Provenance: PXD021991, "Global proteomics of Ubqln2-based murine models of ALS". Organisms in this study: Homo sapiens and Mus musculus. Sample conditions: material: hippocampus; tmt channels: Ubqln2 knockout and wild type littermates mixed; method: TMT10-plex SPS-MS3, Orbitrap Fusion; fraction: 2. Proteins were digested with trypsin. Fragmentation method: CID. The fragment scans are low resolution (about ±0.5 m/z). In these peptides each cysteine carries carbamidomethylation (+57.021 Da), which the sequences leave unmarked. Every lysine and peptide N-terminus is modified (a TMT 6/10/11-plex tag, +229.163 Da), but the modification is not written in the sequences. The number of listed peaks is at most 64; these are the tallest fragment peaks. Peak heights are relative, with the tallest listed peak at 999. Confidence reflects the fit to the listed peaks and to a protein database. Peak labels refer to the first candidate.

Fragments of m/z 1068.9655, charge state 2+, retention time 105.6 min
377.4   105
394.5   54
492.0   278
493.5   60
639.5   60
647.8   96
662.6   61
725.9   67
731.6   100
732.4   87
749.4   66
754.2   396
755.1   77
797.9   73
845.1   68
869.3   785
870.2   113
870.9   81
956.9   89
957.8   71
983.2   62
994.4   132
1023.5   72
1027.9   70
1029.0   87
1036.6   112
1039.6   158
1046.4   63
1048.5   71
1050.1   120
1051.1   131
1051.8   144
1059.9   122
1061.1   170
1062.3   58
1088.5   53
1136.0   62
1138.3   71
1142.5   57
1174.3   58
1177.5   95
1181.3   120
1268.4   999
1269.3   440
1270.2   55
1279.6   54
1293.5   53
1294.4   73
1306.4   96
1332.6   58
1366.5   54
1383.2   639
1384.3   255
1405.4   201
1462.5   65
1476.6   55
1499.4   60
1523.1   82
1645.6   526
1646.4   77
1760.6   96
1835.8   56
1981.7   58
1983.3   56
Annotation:
994.4,y9
1268.4,y12
1645.6,y15
1760.6,y16
492.0,b2
754.2,b4
869.3,b5
983.2,b7
1306.4,b9
1405.4,b10
1462.5,b11
1366.5,y13-NH3
1059.9,p-H2O²⁺
755.1,b4 M+1
870.2,b5 M+1
1269.3,y12 M+1
1646.4,y15 M+1
Assignment: FDFDDGGCYVGGWEAGR
Certainty: 0.99
Calculated mass: 2135.9210 Da; Error: -2.1 ppm; Share of listed intensity explained: 50%; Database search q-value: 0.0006; Measured neutral mass: 2135.916 Da